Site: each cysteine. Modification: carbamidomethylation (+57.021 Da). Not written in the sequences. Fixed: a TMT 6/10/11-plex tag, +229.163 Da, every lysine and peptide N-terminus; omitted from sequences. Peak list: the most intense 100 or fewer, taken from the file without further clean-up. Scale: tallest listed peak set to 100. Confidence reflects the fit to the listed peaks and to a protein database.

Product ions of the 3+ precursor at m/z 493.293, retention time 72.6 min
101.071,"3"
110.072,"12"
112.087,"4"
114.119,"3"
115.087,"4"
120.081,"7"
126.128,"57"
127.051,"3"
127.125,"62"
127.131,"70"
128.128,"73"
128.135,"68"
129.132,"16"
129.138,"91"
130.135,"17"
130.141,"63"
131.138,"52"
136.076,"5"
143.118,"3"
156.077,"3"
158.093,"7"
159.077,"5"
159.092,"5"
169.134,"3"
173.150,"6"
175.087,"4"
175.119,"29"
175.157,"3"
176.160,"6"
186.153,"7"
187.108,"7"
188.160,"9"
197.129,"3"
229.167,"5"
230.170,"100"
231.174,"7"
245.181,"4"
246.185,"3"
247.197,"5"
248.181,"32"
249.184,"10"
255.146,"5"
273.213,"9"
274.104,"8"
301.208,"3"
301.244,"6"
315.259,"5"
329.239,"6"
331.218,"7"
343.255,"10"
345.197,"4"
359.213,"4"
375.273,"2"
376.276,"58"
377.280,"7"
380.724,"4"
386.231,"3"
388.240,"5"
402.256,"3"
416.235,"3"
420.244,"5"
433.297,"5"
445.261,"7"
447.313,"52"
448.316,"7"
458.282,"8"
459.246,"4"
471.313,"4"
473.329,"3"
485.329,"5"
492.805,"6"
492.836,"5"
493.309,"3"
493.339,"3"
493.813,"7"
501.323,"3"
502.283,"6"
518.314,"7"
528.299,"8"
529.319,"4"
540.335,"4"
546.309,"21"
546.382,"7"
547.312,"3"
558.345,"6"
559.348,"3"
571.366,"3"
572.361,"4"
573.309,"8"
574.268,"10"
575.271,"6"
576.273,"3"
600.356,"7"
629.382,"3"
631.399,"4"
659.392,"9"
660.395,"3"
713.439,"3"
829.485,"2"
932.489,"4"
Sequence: TGGTLTGDVAK (prob. 0.99)
Modified residues: only the fixed ones
Cleavages seen: 8 of 10
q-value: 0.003
Order taken from the database: T6-D8
Interpreted peaks: tag reporter = 126.128 | tag reporter = 127.125 | tag reporter = 127.131 | tag reporter = 128.128 | tag reporter = 128.135 | tag reporter = 129.132 | tag reporter = 129.138 | tag reporter = 130.135 | tag reporter = 130.141 | tag reporter = 131.138 | cleaved tag = 230.170 | cleaved tag isotope = 231.174 | internal TGD = 274.104 | b1 = 331.218 | y1 = 376.276 | y1 isotope = 377.280 | b2 = 388.240 | b3 = 445.261 | y2 = 447.313 | y2 isotope = 448.316 | a4 = 518.314 | b4-H2O = 528.299 | b4 = 546.309 | y3 = 546.382 | b4 isotope = 547.312 | a5 = 631.399 | b5 = 659.392 | b5 isotope = 660.395 | b8 = 932.489

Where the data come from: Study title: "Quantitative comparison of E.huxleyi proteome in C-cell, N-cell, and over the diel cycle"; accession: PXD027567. The sample was taken from Emiliania huxleyi. Proteins were proteolysed with trypsin. MS instrument: Q Exactive HF | fragmentation: HCD.